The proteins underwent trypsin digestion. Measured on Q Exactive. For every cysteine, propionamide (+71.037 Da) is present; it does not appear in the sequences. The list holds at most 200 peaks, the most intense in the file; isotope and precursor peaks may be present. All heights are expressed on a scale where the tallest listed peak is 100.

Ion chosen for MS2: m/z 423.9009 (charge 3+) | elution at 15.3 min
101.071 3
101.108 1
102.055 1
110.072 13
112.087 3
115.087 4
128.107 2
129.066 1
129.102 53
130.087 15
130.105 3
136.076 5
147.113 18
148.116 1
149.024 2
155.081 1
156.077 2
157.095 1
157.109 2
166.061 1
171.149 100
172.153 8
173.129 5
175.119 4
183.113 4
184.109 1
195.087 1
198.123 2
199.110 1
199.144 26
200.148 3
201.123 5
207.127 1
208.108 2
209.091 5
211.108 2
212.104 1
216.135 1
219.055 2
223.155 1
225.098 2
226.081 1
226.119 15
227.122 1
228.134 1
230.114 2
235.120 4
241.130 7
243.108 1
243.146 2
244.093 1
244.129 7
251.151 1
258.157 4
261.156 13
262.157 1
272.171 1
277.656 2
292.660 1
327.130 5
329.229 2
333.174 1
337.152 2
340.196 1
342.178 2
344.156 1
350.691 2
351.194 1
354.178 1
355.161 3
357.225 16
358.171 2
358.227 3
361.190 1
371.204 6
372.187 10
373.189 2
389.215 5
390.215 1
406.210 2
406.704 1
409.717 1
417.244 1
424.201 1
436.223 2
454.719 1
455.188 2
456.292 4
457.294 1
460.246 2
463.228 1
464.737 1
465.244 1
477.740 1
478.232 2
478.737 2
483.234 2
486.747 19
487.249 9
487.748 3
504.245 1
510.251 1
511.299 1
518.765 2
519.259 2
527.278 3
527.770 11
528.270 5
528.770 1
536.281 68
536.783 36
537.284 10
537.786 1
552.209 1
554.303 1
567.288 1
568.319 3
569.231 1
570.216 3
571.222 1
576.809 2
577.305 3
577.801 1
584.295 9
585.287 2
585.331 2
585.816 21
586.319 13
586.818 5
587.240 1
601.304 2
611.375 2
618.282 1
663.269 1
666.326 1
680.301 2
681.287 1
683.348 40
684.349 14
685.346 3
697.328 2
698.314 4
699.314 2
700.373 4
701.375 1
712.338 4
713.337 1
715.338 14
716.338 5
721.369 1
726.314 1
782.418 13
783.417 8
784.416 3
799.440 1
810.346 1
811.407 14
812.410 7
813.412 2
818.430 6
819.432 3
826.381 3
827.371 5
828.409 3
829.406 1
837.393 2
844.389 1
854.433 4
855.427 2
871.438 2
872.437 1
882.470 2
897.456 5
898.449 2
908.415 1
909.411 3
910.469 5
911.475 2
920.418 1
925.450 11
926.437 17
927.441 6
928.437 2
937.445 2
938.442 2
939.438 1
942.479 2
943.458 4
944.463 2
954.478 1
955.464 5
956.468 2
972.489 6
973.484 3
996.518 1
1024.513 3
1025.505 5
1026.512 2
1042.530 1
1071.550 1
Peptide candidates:
- VVVTRPGGDQNK (high)
Modifications: none
Formula: C53H92N18O18
Calculated monoisotopic mass: 1268.6837 Da
Share of listed intensity explained: 60%
Bond coverage: 10 of 11
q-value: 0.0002
Fragment assignments:
y(1) +K	147.113
y(2) +N	261.156
y(3) +Q	389.215
y(4) +D	504.245
y(6) +GG	618.282
y(7) +P	715.338
y(7)++	358.171
y(8) +R	871.438
y(8)++	436.223
y(9) +T	972.489
y(9)++	486.747
y(10) +V	1071.550
y(10)++	536.281
y(11)++ +V	585.816
b(2) +VV	199.144
y(1)-H2O	129.102
y(1)-NH3	130.087
y(2)-H2O	243.146
y(2)-NH3	244.129
y(3)-H2O	371.204
y(3)-NH3	372.187
y(7)-H2O	697.328
y(7)-NH3	698.314
y(9)-H2O	954.478
y(9)-NH3	955.464
y(9)-H2O++	477.740
y(9)-NH3++	478.232
y(10)-H2O++	527.278
y(10)-NH3++	527.770
y(11)-H2O++	576.809
y(11)-NH3++	577.305
a(2)	171.149
PG internal	155.081
VT-CO internal	173.129
VT-H2O internal	183.113
VT internal	201.123
PGG internal	212.104
QN internal	243.108
DQ internal	244.093
TR internal	258.157
PGGD internal	327.130
VTR internal	357.225
PGGDQ internal	455.188
VVTR internal	456.292
PGGDQN internal	569.231
immonium Q	101.071
immonium K	101.108
immonium R-NH3	112.087
y(1)-H2O iso1	130.105
y(1) iso1	148.116
a(2) iso1	172.153
b(2) iso1	200.148
y(2) iso1	262.157
VTR internal iso1	358.227
y(3)-NH3 iso1	373.189
y(3) iso1	390.215
VVTR internal iso1	457.294
y(9)-NH3++ iso1	478.737
y(9)++ iso1	487.249
y(9)++ iso2	487.748
y(10)-NH3++ iso1	528.270
y(10)-NH3++ iso2	528.770
y(10)++ iso1	536.783
y(10)++ iso2	537.284
y(10)++ iso3	537.786
y(11)-NH3++ iso1	577.801
y(11)++ iso1	586.319
y(11)++ iso2	586.818
y(7)-NH3 iso1	699.314
y(7) iso1	716.338
y(8) iso1	872.437
y(9)-NH3 iso1	956.468
y(9) iso1	973.484